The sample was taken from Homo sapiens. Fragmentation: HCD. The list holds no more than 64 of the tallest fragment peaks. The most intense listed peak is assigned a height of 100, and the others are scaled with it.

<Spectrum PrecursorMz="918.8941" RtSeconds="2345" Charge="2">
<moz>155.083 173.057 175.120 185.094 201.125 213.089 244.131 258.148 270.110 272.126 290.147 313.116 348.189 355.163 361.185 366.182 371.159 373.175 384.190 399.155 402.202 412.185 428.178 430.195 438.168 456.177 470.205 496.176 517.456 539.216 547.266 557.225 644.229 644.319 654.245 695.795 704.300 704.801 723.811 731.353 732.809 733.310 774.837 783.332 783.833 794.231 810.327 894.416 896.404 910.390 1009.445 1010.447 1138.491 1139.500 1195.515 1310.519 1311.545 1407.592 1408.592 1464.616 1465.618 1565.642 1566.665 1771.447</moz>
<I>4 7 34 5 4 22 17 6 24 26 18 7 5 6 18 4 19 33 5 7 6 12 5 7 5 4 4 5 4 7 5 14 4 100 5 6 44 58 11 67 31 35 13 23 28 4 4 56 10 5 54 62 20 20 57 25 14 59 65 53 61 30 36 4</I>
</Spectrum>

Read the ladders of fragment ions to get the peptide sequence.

Precursor m/z 918.8941 at 2+ works out to 1835.774 Da neutral mass.

Reading from the C-terminal end, the y series starts at water plus a proton (19.018):
y1 175.120: +156.102 = R
y2 290.147: +115.027 = D
y3 361.185: +71.038 = A
y4 547.266: +186.081 = W
y5 644.319: +97.053 = P
y6 731.353: +87.034 = S
y7 894.416: +163.063 = Y
y8 1009.445: +115.029 = D
y9 1138.491: +129.046 = E
y10 1195.515: +57.024 = G
y12 1407.592: +212.077 = maybe D + P; order not shown
y13 1464.616: +57.024 = G
Whole peptide (MH+) minus the last y ion: 372.16 = a mass that would fit W + W

b series, read from the N-terminus, starting from a proton (1.007):
b2 173.057: +172.050 = maybe D + G; order not shown
b3 272.126: +99.069 = V
b4 373.175: +101.049 = T
b5 430.195: +57.020 = G

So far the sequence reads [gap 172.050]VTG[gap 212.077]GEDYSPWADR, with masses in place of the unread parts.

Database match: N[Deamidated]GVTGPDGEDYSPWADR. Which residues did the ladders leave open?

172.050: N[Deamidated]G, 172.048 by calculation
212.077: PD, 212.080 by calculation
Peptide mass: 1835.760 Da (calculated).

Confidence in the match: secure, 99%
Explained peaks:
- 155.083: int GP
- 173.057: b2
- 175.120: y1
- 185.094: int SP
- 201.125: int VT
- 213.089: int PD
- 244.131: a3
- 258.148: int GVT
- 270.110: int GPD
- 272.126: b3
- 290.147: y2
- 355.163: b4-H2O
- 361.185: y3
- 371.159: int TGPD
- 373.175: b4
- 399.155: int PDGE
- 402.202: a5
- 412.185: b5-H2O
- 430.195: b5
- 470.205: int PWAD
- 547.266: y4
- 644.319: y5
- 704.300: y12(2+)
- 704.801: y12(2+)+i
- 723.811: y13-H2O(2+)
- 731.353: y6
- 732.809: y13(2+)
- 733.310: y13(2+)+i
- 783.332: y14(2+)
- 783.833: y14(2+)+i
- 810.327: b9-H2O
- 894.416: y7
- 1009.445: y8
- 1010.447: y8+i
- 1138.491: y9
- 1139.500: y9+i
- 1195.515: y10
- 1407.592: y12
- 1408.592: y12+i
- 1464.616: y13
- 1465.618: y13+i